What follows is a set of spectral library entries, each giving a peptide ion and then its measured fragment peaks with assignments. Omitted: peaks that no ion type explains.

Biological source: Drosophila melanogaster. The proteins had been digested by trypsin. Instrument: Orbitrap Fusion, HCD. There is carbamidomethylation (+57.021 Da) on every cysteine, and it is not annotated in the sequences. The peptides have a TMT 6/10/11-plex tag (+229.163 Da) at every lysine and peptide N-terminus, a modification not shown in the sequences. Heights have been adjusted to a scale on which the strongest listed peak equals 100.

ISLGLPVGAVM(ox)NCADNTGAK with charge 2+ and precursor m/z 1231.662
230.170=67% [cleaved tag]
254.150=6% [internal PVG]
258.145=3% [internal SLG]
315.259=21% [a1]
325.187=9% [internal PVGA]
343.254=28% [b1]
376.275=27% [y1]
402.291=6% [a2]
424.254=6% [internal PVGAV]
430.286=35% [b2]
447.313=8% [y2]
504.334=21% [y3]
515.375=11% [a3]
525.359=3% [b3-H2O]
543.370=24% [b3]
572.395=3% [a4]
600.391=100% [b4]
605.381=12% [y4]
685.481=35% [a5]
702.399=4% [y5-NH3]
713.476=70% [b5]
719.424=41% [y5]
810.529=6% [b6]
834.452=12% [y6]
881.603=7% [a7]
905.490=8% [y7]
909.596=10% [b7]
966.613=6% [b8]
1009.662=5% [a9]
1037.654=8% [b9]
1065.523=7% [y8]
1108.725=3% [a10]
1136.724=4% [b10]
1137.729=5% [b10 M+1]
1162.528=3% [y9-NH3]
1179.562=13% [y9]
1262.599=14% [y10-CH4SO]
1361.663=3% [y11-CH4SO]
1489.723=7% [y13-CH4SO]
1490.727=12% [y13-CH4SO M+1]
1685.841=13% [y15-CH4SO]
Confidence: firm, 99%

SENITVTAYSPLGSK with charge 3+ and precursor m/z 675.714
136.075=40% [immonium Y]
230.170=100% [cleaved tag]
365.736=18% [y5^2]
376.275=40% [y1]
463.309=16% [y2]
520.328=57% [y3]
560.288=27% [b3]
633.411=22% [y4]
645.381=12% [a4]
673.372=43% [b4]
730.467=46% [y5]
756.411=15% [b5-H2O]
774.418=29% [b5]
873.487=11% [b6]
874.490=12% [b6 M+1]
1045.568=8% [b8]
Confidence: firm, 99%

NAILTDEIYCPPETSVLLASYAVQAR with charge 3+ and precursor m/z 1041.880
133.043=18% [immonium C(cam)]
136.076=62% [immonium Y]
227.103=21% [internal PE]
230.170=42% [cleaved tag]
425.203=18% [internal PPET]
528.335=42% [b3]
641.418=36% [b4]
794.417=25% [y7]
857.494=34% [b6]
865.451=49% [y8]
978.534=28% [y9]
986.533=100% [b7]
1071.620=19% [a8]
1091.620=49% [y10]
1099.617=49% [b8]
1262.684=25% [b9]
1378.757=22% [y13]
1604.865=30% [y15]
1701.913=36% [y16]
Confidence: firm, 99%